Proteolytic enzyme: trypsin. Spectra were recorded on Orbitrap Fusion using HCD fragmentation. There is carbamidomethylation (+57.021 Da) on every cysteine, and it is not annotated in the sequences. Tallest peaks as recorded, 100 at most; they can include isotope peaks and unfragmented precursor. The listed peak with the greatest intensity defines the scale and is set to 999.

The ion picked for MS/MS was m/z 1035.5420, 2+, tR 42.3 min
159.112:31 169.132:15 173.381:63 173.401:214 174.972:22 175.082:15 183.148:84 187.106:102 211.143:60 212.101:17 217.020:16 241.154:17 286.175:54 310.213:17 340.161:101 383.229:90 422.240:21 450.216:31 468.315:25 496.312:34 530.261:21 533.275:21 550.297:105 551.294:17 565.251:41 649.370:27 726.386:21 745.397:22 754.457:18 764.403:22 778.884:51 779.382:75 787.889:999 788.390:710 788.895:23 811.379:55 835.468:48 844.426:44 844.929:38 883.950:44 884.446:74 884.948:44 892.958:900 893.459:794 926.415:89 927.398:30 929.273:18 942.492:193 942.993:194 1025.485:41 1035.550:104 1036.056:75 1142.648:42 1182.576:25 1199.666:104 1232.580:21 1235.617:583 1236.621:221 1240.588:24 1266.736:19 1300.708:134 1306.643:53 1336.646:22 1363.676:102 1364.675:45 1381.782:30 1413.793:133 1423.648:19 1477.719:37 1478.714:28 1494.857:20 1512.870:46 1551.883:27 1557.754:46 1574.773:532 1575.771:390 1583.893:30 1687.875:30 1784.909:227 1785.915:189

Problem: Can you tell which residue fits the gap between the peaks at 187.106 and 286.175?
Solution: Peak-to-peak difference 99.069; matches valine (V), residue mass 99.068.

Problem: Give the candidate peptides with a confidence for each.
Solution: SVVPLPNGAPLVDFVDDSTK - very strong

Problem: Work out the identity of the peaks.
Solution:
a2: 159.112
int. PL-CO: 183.148
b2: 187.106
int. PL: 211.143
int. PN: 212.101
b3: 286.175
int. VPL: 310.213
int. PNGA: 340.161
b4: 383.229
int. PLPN: 422.240
y4: 450.216
a5: 468.315
b5: 496.312
int. PLPNGA: 550.297
y5: 565.251
y15-H2O^2: 778.884
y15-NH3^2: 779.382
y15^2: 787.889
y15^2 M+1: 788.390
y15^2 M+2: 788.895
y7: 811.379
b9: 835.468
y16^2: 844.426
y16^2 M+1: 844.929
y17-H2O^2: 883.950
y17-NH3^2: 884.446
y17-NH3^2 M+1: 884.948
y17^2: 892.958
y17^2 M+1: 893.459
y8: 926.415
y18^2: 942.492
y18^2 M+1: 942.993
y9: 1025.485
y11: 1235.617
y11 M+1: 1236.621
y12: 1306.643
y13: 1363.676
y13 M+1: 1364.675
y14: 1477.719
y14 M+1: 1478.714
y15-NH3: 1557.754
y15: 1574.773
y15 M+1: 1575.771
y16: 1687.875
y17: 1784.909
y17 M+1: 1785.915

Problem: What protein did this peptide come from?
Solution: Lipoprotein (FEAC_28390, A0A0D8FR37), residues 55 to 74.